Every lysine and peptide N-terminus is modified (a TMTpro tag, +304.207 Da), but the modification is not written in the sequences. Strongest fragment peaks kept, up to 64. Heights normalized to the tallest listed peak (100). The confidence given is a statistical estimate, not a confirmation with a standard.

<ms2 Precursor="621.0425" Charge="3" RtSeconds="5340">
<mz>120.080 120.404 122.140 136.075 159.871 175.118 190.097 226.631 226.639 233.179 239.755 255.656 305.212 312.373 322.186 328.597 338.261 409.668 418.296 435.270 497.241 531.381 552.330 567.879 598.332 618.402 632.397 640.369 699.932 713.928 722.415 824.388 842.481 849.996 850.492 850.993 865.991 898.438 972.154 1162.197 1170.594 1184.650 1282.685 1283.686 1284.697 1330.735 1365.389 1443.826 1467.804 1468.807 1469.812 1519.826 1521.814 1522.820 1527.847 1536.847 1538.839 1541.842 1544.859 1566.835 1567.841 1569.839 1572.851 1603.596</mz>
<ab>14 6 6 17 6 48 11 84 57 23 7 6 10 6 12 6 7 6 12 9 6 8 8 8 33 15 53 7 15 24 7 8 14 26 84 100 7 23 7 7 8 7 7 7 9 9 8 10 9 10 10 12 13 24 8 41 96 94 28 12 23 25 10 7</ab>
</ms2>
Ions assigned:
| m/z | ion |
|---|---|
| 175.118 | y1 |
| 322.186 | y2 |
| 435.270 | y3 |
| 598.332 | y4 |
| 898.438 | y7 |
| 1330.735 | y8 |
| 1443.826 | y9 |
| 722.415 | y9^2 |
| 418.296 | b1 |
| 531.381 | b2 |
| 567.879 | b5^2 |
| 632.397 | b6^2 |
| 713.928 | b7^2 |
| 824.388 | y6-NH3 |
| 120.080 | F immonium |
| 136.075 | Y immonium |
| 305.212 | tag ion |
Candidates:
#1 LLKGNEYIFR | 99%
Calculated mass: 1860.1118 Da
Mass error: -3.3 ppm
Explained intensity: 23%
Bonds covered: 8 of 9
Observed mass: 1860.106 Da

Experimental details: The sample material stems from Mus musculus. The sample: material: tibialis anterior muscle; fraction: 42. enzyme=trypsin. The measurements used Orbitrap Exploris 480 as the mass spectrometer and HCD for fragmentation.